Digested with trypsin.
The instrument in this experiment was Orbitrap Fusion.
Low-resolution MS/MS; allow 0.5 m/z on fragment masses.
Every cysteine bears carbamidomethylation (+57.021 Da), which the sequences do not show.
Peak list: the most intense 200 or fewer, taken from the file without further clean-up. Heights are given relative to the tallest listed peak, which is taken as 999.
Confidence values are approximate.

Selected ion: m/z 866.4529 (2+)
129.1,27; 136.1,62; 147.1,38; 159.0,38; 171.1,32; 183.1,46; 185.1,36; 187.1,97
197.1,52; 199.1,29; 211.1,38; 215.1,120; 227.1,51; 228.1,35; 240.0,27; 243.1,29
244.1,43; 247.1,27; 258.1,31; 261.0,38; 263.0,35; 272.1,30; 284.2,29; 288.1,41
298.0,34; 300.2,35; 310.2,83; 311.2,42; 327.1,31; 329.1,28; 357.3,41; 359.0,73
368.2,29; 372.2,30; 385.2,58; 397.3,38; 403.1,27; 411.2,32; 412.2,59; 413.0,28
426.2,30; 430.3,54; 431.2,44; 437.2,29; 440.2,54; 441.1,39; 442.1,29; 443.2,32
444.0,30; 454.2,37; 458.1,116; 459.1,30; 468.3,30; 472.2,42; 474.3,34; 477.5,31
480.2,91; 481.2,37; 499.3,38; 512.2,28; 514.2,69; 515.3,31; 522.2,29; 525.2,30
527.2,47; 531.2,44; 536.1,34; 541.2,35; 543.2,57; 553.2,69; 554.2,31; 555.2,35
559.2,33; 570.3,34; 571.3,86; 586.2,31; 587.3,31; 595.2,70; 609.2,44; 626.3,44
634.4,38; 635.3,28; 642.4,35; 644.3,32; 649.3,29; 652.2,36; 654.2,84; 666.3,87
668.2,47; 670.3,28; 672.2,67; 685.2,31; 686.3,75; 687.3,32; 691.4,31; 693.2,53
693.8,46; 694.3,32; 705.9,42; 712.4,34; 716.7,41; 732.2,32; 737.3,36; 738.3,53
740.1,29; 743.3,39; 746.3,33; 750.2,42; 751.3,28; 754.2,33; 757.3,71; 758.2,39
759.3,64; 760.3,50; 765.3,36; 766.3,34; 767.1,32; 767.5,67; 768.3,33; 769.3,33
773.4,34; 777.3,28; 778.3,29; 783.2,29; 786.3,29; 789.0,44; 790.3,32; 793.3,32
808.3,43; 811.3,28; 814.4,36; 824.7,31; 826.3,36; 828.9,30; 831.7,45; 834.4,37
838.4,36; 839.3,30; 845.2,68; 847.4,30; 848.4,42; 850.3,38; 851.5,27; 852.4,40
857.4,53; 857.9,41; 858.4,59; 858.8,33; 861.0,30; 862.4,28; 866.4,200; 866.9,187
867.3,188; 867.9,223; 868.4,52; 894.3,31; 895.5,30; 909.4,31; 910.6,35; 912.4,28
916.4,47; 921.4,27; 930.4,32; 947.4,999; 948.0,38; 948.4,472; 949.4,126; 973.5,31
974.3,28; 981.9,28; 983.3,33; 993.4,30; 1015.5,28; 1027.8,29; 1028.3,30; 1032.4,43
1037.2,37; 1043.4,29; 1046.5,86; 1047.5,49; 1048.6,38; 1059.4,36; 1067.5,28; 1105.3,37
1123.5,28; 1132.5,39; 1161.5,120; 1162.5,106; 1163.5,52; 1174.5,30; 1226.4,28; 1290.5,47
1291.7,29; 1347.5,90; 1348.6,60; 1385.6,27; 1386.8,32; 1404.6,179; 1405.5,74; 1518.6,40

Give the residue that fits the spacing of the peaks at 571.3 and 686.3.
The residue mass of aspartate (D) is 115.0, which matches the gap of 115.0.

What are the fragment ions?
y4 = 480.2, y5 = 595.2, y6 = 666.3, y7 = 737.3, y9 = 947.4, y10 = 1046.5, y11 = 1161.5, y13 = 1347.5, y14 = 1404.6, b2 = 215.1, b4 = 385.2, b6 = 571.3, b7 = 686.3, b2-H2O = 197.1, b3-H2O = 310.2, b6-H2O = 553.2, b7-H2O = 668.2, a2 = 187.1, a3 = 300.2, a6 = 543.2, y4 isotope = 481.2, b6-H2O isotope = 554.2, b7 isotope = 687.3, y10 isotope = 1047.5, y11 isotope = 1162.5, y13 isotope = 1348.6, y14 isotope = 1405.5

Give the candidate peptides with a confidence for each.
  LTIGGEDVPLAADGTFR 0.99

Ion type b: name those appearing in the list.
b2, b4, b6 and b7.

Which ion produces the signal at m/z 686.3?
m/z 686.3: b7, the first 7 residues (LTIGGED), charge 1+.